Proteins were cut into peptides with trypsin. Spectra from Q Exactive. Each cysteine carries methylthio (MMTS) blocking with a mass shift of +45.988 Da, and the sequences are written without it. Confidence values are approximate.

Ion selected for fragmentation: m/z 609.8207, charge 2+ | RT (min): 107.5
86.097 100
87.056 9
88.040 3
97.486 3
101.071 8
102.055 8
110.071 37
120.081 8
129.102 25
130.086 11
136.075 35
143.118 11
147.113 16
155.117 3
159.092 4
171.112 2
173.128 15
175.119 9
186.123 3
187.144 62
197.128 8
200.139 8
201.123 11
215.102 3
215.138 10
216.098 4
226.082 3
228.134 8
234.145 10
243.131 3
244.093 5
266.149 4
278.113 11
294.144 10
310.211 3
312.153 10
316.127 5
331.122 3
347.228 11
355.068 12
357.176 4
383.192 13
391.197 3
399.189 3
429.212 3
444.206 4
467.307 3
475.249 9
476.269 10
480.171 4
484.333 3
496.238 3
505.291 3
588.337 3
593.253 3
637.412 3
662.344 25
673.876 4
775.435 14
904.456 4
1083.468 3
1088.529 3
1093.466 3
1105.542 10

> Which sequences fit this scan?
LSNEIWELSK (confident, 99%)

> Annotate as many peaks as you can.
imm. L/I 86.097
imm. N 87.056
imm. E 102.055
y1-H2O+ 129.102
y1-NH3+ 130.086
y1+ 147.113
imm. W 159.092
a2+ 173.128
b2+ 201.123
y2+ 234.145
int SNE 331.122
y3+ 347.228
int NEI 357.176
int EIW 429.212
b4+ 444.206
y4+ 476.269
y5+ 662.344
y6+ 775.435
y9-NH3+ 1088.529
y9+ 1105.542

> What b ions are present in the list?
b2 and b4.

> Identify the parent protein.
Pumilio homology domain family member 6 (PUF6, Q04373), residues 149 to 158.

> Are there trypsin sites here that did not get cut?
None present.